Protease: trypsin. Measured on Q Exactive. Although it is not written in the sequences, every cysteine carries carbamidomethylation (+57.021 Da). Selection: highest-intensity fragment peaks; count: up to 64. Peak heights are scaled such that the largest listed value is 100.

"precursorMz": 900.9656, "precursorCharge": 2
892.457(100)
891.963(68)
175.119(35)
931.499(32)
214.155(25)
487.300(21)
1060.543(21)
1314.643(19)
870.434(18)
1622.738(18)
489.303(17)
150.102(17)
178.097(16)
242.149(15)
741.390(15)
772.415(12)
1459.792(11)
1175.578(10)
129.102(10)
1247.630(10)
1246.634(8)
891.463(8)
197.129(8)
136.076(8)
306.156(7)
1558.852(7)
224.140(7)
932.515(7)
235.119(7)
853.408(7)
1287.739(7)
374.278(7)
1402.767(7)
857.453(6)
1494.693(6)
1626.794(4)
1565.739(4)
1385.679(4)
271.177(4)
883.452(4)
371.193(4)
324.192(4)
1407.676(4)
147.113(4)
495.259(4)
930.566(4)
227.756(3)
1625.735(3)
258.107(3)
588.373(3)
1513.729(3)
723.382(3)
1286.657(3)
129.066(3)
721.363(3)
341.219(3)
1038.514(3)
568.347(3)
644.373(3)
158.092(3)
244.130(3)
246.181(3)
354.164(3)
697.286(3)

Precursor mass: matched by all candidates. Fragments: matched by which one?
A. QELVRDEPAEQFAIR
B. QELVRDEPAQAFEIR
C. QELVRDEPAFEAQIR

C, QELVRDEPAFEAQIR.

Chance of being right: 99%
Peak labels: 892.457 [prec-NH3^2] | 891.963 [prec-H2O^2] | 175.119 [y1] | 931.499 [y8] | 214.155 [internal QI-CO] | 487.300 [y4] | 1060.543 [y9] | 1314.643 [b11] | 870.434 [b7] | 242.149 [internal QI] | 741.390 [b6] | 772.415 [y13^2] | 1175.578 [y10] | 853.408 [b7-NH3] | 1385.679 [b12] | 271.177 [y2-NH3] | 371.193 [b3] | 258.107 [b2] | 1513.729 [b13] | 723.382 [b6-H2O] | 1038.514 [b9] | 158.092 [y1-NH3] | 354.164 [b3-NH3]